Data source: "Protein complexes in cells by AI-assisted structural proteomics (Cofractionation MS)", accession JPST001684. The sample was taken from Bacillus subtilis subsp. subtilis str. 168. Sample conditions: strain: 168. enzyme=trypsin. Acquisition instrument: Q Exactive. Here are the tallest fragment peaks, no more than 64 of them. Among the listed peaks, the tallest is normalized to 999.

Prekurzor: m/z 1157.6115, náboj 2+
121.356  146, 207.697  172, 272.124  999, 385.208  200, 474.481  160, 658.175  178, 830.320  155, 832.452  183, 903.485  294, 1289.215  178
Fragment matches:
mz,ion
832.452,y8
903.485,y9 +A
272.124,b3 +DGV
385.208,b4 +I
Sequences that fit:
- DGVILNDESLELLAQTAVSQAK	about even
Precursor neutral mass: 2313.208 Da